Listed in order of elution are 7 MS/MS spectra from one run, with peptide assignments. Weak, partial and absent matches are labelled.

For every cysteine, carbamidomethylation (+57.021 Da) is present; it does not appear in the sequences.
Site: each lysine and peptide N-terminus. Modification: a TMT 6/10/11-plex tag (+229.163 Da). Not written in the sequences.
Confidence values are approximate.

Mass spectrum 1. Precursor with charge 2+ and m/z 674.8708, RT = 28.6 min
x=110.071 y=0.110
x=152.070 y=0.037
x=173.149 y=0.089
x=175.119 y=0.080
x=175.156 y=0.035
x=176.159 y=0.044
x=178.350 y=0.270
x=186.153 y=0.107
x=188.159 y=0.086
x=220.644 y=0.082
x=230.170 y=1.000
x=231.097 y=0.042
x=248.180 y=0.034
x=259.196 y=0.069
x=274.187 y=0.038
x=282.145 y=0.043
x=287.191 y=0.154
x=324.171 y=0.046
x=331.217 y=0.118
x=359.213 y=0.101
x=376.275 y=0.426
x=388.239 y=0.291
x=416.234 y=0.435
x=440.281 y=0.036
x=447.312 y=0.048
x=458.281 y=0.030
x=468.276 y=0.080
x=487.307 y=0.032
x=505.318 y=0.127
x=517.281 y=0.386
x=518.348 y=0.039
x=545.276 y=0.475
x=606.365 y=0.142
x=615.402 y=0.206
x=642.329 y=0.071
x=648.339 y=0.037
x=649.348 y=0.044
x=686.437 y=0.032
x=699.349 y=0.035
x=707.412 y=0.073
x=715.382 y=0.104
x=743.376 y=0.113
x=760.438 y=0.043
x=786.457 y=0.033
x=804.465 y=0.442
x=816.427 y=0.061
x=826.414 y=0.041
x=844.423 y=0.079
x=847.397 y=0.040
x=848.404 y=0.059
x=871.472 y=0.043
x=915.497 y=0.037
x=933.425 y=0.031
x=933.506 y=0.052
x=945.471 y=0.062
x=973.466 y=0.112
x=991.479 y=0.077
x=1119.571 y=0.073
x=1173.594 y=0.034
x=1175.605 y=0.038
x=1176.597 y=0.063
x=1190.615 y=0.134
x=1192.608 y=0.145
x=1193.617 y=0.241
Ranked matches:
- GEEPTTEK - 90%
What each peak is: 376.275 -> y1, 505.318 -> y2, 606.365 -> y3, 707.412 -> y4, 804.465 -> y5, 933.506 -> y6, 287.191 -> b1, 416.234 -> b2, 545.276 -> b3, 642.329 -> b4, 743.376 -> b5, 844.423 -> b6, 973.466 -> b7, 487.307 -> y2-H2O, 786.457 -> y5-H2O, 915.497 -> y6-H2O, 826.414 -> b6-H2O, 259.196 -> a1, 388.239 -> a2, 517.281 -> a3, 715.382 -> a5, 816.427 -> a6, 945.471 -> a7, 231.097 -> TE internal, 230.170 -> cleaved tag

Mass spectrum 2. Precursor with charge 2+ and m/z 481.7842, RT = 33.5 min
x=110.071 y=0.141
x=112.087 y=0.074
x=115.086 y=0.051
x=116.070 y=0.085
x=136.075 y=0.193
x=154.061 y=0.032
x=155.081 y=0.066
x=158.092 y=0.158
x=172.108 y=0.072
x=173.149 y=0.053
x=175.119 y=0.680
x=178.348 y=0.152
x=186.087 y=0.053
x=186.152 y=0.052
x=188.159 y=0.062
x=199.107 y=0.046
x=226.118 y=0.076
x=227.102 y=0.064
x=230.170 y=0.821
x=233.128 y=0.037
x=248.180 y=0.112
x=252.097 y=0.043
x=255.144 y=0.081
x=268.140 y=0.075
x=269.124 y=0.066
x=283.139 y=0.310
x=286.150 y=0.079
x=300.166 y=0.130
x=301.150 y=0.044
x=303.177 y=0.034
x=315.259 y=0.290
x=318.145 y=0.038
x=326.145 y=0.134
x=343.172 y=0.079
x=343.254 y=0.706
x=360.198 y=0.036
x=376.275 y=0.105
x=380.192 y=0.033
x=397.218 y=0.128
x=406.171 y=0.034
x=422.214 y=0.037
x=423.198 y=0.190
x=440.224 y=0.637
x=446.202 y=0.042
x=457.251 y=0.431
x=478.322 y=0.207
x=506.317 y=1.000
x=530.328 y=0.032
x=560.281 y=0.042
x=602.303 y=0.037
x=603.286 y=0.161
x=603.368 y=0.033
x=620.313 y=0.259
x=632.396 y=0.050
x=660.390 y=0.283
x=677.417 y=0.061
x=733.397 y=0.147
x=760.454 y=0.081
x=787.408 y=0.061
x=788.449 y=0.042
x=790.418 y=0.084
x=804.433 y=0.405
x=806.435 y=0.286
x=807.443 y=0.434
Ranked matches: not identified

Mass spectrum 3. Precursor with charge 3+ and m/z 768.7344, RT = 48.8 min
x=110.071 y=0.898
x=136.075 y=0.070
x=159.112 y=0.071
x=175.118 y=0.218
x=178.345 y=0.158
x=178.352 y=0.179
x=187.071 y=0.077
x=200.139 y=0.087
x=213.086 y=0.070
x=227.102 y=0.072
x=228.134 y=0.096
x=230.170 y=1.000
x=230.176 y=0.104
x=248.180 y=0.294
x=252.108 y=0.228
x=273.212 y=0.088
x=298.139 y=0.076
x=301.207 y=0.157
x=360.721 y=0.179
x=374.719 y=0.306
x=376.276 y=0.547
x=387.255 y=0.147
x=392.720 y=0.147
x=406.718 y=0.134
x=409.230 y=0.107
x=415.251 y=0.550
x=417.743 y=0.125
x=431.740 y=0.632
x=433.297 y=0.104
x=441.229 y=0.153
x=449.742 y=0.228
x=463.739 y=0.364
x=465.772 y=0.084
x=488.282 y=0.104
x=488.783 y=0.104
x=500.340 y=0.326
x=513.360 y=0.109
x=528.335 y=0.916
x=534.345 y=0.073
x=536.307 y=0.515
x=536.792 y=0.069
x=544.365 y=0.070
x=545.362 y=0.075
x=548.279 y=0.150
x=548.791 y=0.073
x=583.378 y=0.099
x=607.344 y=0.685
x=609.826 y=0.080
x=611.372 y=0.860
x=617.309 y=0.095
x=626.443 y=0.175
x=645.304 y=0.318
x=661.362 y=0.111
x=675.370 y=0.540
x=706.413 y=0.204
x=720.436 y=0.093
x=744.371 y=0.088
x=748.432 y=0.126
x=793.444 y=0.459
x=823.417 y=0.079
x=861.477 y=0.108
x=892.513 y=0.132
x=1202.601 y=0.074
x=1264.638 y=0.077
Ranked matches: unassigned

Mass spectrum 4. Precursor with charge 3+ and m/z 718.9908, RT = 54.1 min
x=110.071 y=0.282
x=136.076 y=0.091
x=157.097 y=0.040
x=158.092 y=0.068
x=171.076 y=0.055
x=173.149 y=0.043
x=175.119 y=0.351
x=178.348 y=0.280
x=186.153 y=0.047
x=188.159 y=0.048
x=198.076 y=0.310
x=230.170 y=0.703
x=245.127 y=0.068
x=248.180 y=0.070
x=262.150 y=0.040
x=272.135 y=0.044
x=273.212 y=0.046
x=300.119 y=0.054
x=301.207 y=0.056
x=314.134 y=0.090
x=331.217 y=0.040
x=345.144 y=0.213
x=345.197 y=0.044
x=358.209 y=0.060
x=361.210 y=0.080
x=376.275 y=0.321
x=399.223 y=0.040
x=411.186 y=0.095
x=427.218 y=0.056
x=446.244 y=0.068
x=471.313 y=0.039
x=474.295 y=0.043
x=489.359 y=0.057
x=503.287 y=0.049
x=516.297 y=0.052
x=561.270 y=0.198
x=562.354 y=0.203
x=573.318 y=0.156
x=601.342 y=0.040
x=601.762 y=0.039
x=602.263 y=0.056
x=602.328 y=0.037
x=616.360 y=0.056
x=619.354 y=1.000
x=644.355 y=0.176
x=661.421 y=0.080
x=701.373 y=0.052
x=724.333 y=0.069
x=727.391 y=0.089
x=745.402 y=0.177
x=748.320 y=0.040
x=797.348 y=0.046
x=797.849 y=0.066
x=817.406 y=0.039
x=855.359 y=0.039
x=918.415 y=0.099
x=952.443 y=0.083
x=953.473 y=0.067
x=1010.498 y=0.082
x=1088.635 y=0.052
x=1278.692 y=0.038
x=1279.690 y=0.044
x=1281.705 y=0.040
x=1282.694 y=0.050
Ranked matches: no reliable match

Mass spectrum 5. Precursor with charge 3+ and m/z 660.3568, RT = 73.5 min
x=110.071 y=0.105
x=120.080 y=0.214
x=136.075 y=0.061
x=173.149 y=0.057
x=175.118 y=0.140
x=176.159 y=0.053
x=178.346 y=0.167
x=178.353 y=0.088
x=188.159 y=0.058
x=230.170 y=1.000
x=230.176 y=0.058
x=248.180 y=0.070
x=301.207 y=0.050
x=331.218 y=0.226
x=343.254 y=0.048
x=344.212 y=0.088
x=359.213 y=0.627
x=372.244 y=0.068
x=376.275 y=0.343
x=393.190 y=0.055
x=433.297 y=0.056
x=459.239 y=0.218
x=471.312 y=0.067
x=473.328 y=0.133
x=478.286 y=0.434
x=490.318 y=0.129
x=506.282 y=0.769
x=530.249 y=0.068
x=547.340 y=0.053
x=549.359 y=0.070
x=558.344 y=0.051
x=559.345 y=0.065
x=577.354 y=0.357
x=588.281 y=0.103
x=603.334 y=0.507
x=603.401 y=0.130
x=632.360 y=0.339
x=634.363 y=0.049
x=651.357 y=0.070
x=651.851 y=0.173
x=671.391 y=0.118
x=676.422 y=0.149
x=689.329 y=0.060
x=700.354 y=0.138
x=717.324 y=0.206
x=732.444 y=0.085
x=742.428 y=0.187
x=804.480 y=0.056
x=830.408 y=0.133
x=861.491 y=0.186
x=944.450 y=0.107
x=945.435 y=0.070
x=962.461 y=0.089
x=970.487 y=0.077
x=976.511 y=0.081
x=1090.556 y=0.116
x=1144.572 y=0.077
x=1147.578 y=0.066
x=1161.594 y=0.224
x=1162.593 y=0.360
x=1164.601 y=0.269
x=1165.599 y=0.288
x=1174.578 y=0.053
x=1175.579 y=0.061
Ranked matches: no reliable match
Seems to contain ions of: NDEELNK (2+, m/z 660.36): 376.275 -> y1, 459.239 -> b2, 490.318 -> y2, 588.281 -> b3, 603.401 -> y3, 717.324 -> b4, 732.444 -> y4, 830.408 -> b5, 861.491 -> y5, 944.450 -> b6, 976.511 -> y6

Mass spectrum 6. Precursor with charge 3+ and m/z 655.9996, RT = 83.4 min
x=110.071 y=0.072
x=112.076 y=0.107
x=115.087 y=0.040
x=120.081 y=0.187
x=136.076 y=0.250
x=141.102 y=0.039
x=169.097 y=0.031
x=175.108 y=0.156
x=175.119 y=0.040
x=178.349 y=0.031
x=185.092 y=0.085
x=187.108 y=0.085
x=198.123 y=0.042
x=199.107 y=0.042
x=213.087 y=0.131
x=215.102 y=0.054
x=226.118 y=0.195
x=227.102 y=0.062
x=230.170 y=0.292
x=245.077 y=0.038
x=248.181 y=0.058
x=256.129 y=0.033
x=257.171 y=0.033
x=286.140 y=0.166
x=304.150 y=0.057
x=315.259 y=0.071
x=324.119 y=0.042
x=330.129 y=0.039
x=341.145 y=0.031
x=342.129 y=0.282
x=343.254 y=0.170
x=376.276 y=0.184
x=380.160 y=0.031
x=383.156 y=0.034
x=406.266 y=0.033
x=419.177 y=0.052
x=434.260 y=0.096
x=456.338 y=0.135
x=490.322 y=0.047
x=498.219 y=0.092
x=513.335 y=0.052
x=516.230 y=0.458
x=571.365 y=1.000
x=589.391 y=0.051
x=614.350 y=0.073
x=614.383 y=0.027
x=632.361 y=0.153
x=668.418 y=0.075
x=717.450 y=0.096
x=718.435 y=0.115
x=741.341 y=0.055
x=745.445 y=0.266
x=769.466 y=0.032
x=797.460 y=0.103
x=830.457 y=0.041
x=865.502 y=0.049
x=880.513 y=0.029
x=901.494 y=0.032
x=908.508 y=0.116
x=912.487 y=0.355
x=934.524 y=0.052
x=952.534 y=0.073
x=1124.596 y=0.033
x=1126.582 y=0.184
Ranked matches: unidentified

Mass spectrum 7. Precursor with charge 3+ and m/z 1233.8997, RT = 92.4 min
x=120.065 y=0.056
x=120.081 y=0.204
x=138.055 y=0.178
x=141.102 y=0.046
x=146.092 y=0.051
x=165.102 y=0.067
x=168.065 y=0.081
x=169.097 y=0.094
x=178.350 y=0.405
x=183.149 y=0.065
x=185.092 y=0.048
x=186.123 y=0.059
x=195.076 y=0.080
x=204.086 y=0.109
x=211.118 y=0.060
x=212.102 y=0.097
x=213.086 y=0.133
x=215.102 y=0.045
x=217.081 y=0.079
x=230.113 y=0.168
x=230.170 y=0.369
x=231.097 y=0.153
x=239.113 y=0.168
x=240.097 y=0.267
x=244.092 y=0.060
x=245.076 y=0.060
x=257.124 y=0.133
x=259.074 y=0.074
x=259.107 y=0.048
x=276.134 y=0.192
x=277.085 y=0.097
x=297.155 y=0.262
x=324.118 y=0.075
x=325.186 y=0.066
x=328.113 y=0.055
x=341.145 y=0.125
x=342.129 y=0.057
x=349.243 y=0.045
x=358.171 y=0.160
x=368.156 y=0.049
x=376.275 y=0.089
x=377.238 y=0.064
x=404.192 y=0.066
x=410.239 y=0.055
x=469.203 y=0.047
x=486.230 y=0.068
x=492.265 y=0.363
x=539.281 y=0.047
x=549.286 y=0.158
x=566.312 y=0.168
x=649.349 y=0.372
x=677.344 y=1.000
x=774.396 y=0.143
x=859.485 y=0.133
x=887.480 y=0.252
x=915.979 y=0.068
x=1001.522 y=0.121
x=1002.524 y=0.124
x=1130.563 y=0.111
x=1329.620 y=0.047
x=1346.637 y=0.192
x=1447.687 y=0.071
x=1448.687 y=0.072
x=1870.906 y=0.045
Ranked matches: no peptide assigned

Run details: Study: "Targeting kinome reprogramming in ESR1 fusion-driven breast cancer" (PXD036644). Species listed for the study: Homo sapiens and Mus musculus. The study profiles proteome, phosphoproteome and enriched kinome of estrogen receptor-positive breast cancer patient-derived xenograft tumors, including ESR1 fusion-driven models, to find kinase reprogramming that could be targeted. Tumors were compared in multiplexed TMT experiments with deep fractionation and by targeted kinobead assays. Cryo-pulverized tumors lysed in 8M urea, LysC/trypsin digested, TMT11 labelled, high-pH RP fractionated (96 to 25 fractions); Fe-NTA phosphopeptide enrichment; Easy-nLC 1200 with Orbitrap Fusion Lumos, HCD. Experimental condition: material: patient-derived xenograft tumor; clinical group: ER-positive breast cancer; fraction: 05. Protein digestion was performed with trypsin. Fragmentation = HCD.